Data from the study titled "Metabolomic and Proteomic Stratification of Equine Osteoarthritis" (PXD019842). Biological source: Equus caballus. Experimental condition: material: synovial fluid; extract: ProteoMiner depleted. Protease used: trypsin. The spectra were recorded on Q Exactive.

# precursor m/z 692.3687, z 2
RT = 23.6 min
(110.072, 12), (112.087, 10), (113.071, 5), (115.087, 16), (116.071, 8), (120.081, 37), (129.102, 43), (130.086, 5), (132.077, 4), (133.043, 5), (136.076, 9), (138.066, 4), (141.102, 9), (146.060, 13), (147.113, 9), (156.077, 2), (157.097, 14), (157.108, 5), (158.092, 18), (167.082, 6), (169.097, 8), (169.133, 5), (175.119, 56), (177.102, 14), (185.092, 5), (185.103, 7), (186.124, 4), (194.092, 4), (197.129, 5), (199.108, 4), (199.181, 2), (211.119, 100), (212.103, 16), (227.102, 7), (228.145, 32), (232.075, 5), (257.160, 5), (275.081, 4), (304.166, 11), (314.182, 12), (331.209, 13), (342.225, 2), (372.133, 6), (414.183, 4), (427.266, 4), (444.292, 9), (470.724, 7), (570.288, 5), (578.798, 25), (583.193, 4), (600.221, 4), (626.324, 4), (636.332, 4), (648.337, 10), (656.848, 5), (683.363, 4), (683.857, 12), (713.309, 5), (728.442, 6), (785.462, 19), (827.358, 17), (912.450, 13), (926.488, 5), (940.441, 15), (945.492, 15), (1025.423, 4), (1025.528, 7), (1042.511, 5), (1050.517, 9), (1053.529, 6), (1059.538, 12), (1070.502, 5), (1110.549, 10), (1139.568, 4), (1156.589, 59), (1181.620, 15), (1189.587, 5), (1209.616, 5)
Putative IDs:
#1 ARPNC(cam)GGNLLGVR (confidence 99%)
Chemical formula: C56H98N22O17S | Calculated mass: 1382.7201 Da | Share of listed intensity explained: 71% | Bond coverage: 12 of 12 | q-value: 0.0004 | Organism: Equus caballus | Observed mass: 1382.723 Da | Order not fixed by the main ion series: none
Peaks accounted for:
211.119	b2-NH3
1156.589	y11
175.119	y1
129.102	GV-CO internal
228.145	b2
578.798	y11^2+
785.462	y8
158.092	y1-NH3
827.358	b8
212.103	PN internal
1181.620	a12
940.441	b9
945.492	y9
157.097	GV internal
331.209	y3
912.450	a9
314.182	y3-NH3
683.857	prec-NH3^2+
1059.538	y10
112.087	immonium R-NH3
648.337	y12-NH3^2+
1110.549	b11
444.292	y4
470.724	b9^2+
1025.528	a10
1053.529	b10
372.133	PNC(cam) internal
728.442	y7
257.160	y2-NH3
157.108	y1-H2O
1042.511	y10-NH3
713.309	b7
133.043	immonium C(cam)
1209.616	b12
570.288	y11-NH3^2+
656.848	y12^2+
427.266	y4-NH3
275.081	NC(cam) internal
1139.568	y11-NH3
414.183	b8^2+
600.221	PNC(cam)GGN internal
683.363	prec-H2O^2+